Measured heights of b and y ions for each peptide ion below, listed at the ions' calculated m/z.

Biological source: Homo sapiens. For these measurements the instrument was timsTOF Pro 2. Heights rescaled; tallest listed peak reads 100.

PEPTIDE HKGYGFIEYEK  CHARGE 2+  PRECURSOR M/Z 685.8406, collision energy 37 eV
266.161  22 = b2
276.155  52 = y2
323.183  32 = b3
439.219  59 = y3
486.246  100 = b4
543.267  34 = b5
568.261  81 = y4
681.345  43 = y5
690.336  11 = b6
803.420  10 = b7
828.414  38 = y6
885.435  57 = y7
932.462  56 = b8
1095.526  11 = b9
1105.520  30 = y9
1224.568  48 = b10
1233.615  48 = y10

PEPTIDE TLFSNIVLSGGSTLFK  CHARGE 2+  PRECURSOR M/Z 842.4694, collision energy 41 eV
215.139  23 = b2
294.181  14 = y2
362.207  22 = b3
407.265  15 = y3
449.239  24 = b4
508.313  17 = y4
563.282  19 = b5
595.345  9 = y5
652.366  23 = y6
676.366  73 = b6
709.388  55 = y7
775.435  11 = b7
796.420  81 = y8
888.519  5 = b8
909.504  78 = y9
975.551  16 = b9
1008.572  100 = y10
1089.594  8 = b11
1121.656  36 = y11
1176.626  9 = b12
1235.699  19 = y12
1322.731  38 = y13
1469.800  16 = y14

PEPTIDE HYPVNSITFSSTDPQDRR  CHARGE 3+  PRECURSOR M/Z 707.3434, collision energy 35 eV
301.130  85 = b2
331.220  93 = y2
336.183  44 = y5²⁺
446.247  87 = y3
497.251  100 = b4
671.358  19 = y5
910.450  85 = y16²⁺
991.982  54 = y17²⁺

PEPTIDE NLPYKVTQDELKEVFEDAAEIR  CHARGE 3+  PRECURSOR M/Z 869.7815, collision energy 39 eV
228.134  11 = b2
288.203  45 = y2
325.187  12 = b3
417.246  33 = y3
475.733  67 = y8²⁺
488.283  26 = y4
559.320  53 = y5
589.788  25 = y10²⁺
594.798  65 = b10²⁺
653.836  51 = y11²⁺
674.347  74 = y6
710.378  72 = y12²⁺
715.388  31 = b12²⁺
715.414  11 = b6
774.899  67 = y13²⁺
779.909  63 = b13²⁺
803.389  9 = y7
829.443  32 = b14²⁺
832.412  53 = y14²⁺
896.442  67 = y15²⁺
902.978  37 = b15²⁺
944.520  28 = b8
946.965  18 = y16²⁺
950.458  51 = y8
996.500  49 = y17²⁺
1025.012  30 = b17²⁺
1049.526  40 = y9
1059.547  24 = b9
1060.531  28 = b18²⁺
1060.547  44 = y18²⁺
1096.050  10 = b19²⁺
1142.079  51 = y19²⁺
1160.571  23 = b20²⁺
1178.569  41 = y10
1188.589  34 = b10
1190.605  100 = y20²⁺
1301.674  20 = b11
1306.664  24 = y11
1419.748  17 = y12

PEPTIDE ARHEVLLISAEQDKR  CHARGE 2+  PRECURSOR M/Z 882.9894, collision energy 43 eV
303.214  89 = y2
365.204  82 = b3
418.241  46 = y3
494.247  100 = b4
546.299  66 = y4
746.379  61 = y6
932.568  20 = b8
946.495  66 = y8
1059.579  20 = y9
1172.663  73 = y10
1462.765  43 = b13
1590.860  43 = b14

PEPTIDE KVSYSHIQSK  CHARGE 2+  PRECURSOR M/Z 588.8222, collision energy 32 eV
228.171  10 = b2
234.145  20 = y2
315.203  13 = b3
362.203  47 = y3
475.287  37 = y4
478.266  23 = b4
565.298  13 = b5
612.346  36 = y5
699.378  26 = y6
702.357  19 = b6
815.441  20 = b7
862.442  14 = y7
943.500  12 = b8
949.474  100 = y8
1030.532  15 = b9
1048.542  23 = y9

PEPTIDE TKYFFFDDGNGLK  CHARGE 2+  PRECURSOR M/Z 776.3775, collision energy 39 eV
230.150  28 = b2
393.213  72 = b3
488.283  45 = y5
540.282  30 = b4
603.310  100 = y6
687.350  29 = b5
718.337  58 = y7
834.419  26 = b6
865.405  45 = y8
949.445  22 = b7
1012.473  55 = y9
1064.472  47 = b8
1159.542  38 = y10
1292.558  24 = b11
1322.605  69 = y11

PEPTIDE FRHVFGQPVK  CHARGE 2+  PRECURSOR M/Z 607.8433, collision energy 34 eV
246.181  17 = y2
304.177  97 = b2
343.234  40 = y3
441.236  94 = b3
528.314  37 = y5
540.304  72 = b4
675.382  15 = y6
687.373  46 = b5
744.394  63 = b6
872.453  68 = b7
911.510  37 = y8
1068.574  100 = b9

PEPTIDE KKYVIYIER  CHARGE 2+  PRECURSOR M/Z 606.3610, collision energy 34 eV
304.162  14 = y2
417.246  15 = y3
420.261  18 = b3
580.309  84 = y4
632.413  14 = b5
693.393  16 = y5
792.461  76 = y6
955.525  100 = y7
1083.620  41 = y8

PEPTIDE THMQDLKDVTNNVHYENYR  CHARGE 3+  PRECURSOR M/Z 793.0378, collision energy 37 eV
239.114  100 = b2
338.182  60 = y2
370.154  44 = b3
441.199  38 = y6²⁺
452.225  80 = y3
498.213  26 = b4
547.754  57 = y8²⁺
581.268  37 = y4
585.285  55 = b10²⁺
604.776  62 = y9²⁺
613.240  55 = b5
642.306  12 = b11²⁺
655.300  43 = y10²⁺
699.328  67 = b12²⁺
704.834  28 = y11²⁺
726.324  75 = b6
744.331  49 = y5
762.347  35 = y12²⁺
817.391  100 = b14²⁺
826.395  11 = y13²⁺
854.419  27 = b7
881.390  81 = y6
882.937  66 = y14²⁺
963.444  76 = b16²⁺
969.446  11 = b8
1004.480  24 = y16²⁺
1070.000  93 = y17²⁺
1094.501  26 = y8
1208.544  26 = y9
1309.592  45 = y10
1408.660  34 = y11
1496.716  62 = b13
1523.687  24 = y12

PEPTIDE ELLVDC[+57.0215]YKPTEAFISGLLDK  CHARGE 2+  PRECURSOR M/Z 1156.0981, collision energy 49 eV
262.140  100 = y2
488.308  20 = y4
745.445  26 = y7
963.551  54 = y9
1021.502  19 = b8
1290.694  12 = y12
1418.789  20 = y13
1581.852  10 = y14

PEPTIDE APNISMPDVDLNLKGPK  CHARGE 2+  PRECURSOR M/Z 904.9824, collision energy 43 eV
283.140  100 = b3
301.187  31 = y3
396.224  47 = b4
483.256  70 = b5
542.366  42 = y5
614.297  39 = b6
656.409  36 = y6
769.493  25 = y7
884.520  11 = y8
983.588  66 = y9
1040.472  10 = b10
1153.556  26 = b11
1195.668  89 = y11
1326.709  45 = y12
1413.741  48 = y13

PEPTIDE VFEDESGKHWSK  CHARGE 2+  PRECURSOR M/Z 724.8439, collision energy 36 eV
234.145  88 = y2
247.144  59 = b2
376.187  60 = b3
420.224  86 = y3
491.214  46 = b4
557.283  100 = y4
620.256  12 = b5
685.378  56 = y5
707.288  65 = b6
742.399  12 = y6
829.432  12 = y7
892.405  46 = b8
958.474  62 = y8
1073.501  12 = y9
1202.544  93 = y10
1215.543  41 = b10
1302.575  38 = b11
1349.612  31 = y11

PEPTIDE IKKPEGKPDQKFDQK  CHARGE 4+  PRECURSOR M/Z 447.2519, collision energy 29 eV
275.171  68 = y2
370.281  38 = b3
390.198  13 = y3
397.214  24 = y6²⁺
503.254  27 = y8²⁺
537.267  47 = y4
665.362  42 = y5
772.907  59 = y13²⁺
793.420  94 = y6
908.447  13 = y7
1005.500  100 = y8
1133.595  85 = y9